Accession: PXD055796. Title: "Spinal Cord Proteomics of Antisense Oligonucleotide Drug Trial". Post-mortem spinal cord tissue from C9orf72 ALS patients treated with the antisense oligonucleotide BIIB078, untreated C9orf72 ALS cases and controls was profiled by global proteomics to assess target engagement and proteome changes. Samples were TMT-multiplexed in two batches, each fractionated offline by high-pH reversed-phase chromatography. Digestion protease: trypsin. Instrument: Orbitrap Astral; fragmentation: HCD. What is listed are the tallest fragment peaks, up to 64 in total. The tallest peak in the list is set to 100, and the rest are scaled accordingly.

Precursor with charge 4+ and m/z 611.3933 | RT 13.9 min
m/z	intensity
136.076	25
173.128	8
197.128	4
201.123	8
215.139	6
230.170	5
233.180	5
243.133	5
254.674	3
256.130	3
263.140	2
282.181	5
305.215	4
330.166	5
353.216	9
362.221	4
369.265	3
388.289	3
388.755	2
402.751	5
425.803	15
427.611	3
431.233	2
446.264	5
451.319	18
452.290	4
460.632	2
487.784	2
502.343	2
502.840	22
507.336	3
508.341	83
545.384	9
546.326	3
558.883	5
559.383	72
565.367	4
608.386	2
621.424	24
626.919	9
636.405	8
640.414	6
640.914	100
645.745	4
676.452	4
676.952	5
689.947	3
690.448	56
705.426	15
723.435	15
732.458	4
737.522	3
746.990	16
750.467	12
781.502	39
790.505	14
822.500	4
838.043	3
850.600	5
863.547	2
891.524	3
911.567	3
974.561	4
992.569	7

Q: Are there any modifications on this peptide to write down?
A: Yes, as follows: a TMTpro tag on the N-terminus, a TMTpro tag on K1 and a TMTpro tag on K14.

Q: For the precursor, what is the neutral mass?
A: 2441.544 Da, where the mass equals 4 times (m/z − 1.00728).

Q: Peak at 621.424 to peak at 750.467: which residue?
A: The spacing of 129.043 matches glutamate (E), whose residue mass is 129.043.

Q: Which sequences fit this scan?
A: (tmtpro)-K(tmtpro)IPGIYVLSLEIGK(tmtpro)
Confidence in the match: 0.99

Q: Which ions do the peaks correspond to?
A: 136.08 is immonium Y, 173.13 is LS-CO internal, 201.12 is LS internal, 215.14 is LE-CO internal, 243.13 is LE internal, 254.67 is y2++, 263.14 is YV internal, 305.22 is cleaved tag, 330.17 is SLE internal, 369.27 is b1++, 425.80 is b2++, 451.32 is y1+, 502.84 is b4++, 508.34 is y2+, 559.38 is b5++, 621.42 is y3+, 640.91 is b6++, 690.45 is b7++, 732.46 is y4-H2O+, 737.52 is b1+, 746.99 is b8++, 750.47 is y4+, 781.50 is b9-H2O++, 790.51 is b9++, 838.04 is b10-H2O++, 850.60 is b2+, 863.55 is y5+, 911.57 is b11++

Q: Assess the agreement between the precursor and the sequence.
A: Calculated m/z 611.3934 implies an error of -0.1 ppm.

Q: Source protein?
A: Palmitoyl-protein thioesterase 1 (PPT1, P50897), residues 61 to 74.

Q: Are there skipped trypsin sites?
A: 1 skipped, after K1.

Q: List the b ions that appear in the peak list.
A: b1, b2, b4, b5, b6, b7, b8, b9 and b11.